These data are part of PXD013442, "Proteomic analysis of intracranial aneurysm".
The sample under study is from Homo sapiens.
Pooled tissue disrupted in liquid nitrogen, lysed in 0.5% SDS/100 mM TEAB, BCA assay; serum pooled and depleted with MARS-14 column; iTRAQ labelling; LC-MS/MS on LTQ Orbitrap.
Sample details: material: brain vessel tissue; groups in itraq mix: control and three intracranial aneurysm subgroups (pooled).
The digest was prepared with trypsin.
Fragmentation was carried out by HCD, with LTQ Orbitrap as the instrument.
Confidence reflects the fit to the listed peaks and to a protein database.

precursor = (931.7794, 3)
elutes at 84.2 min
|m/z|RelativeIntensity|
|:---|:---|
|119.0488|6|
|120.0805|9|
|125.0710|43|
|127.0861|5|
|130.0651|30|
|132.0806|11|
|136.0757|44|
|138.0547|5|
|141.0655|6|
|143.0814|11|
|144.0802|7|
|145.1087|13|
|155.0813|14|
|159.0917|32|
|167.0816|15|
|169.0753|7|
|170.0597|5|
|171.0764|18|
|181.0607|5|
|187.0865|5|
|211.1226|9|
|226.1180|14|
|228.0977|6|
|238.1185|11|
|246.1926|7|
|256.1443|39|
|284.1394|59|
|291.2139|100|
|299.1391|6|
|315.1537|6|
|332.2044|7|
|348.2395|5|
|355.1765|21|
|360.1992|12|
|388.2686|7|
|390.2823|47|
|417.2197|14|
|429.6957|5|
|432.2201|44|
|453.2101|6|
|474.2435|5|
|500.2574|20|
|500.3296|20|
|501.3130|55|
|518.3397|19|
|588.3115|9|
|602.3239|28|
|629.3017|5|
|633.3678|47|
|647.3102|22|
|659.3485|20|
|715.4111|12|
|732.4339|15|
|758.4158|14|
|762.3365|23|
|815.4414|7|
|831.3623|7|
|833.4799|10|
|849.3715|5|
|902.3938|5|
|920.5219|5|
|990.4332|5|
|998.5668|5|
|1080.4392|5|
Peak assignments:
  291.2139 y1
  390.2823 y2
  518.3397 y3
  633.3678 y4
  732.4339 y5
  833.4799 y6
  920.5219 y7
  659.3485 y10^2
  360.1992 b3
  417.2197 b4
  647.3102 b6
  762.3365 b7
  849.3715 b8
  1080.4392 b10
  500.3296 y3-H2O
  501.3130 y3-NH3
  715.4111 y5-NH3
  500.2574 b5-H2O
  629.3017 b6-H2O
  831.3623 b8-H2O
  902.3938 b9-H2O
  332.2044 a3
  256.1443 int(PW-CO)
  284.1394 int(PW)
  355.1765 int(PWA)
  136.0757 imm Y
  159.0917 imm W
  145.1087 cleaved tag
Match: (+144.10)-SGAGTEDSAC(+57.02)IPWAYYSTVDQVK(+144.10), confident
Chemical formula: C117[13C]6H185N29[15N]2O41S | Calculated mass: 2792.3207 Da | Mass error: -1.5 ppm | Matched intensity: 63% | Backbone bonds with an ion: 14 of 22 | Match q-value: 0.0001 | Taxon: Homo sapiens | Order taken from the database: S1-A3, T5-E6, A9-C10, I11-W13, A14-Y16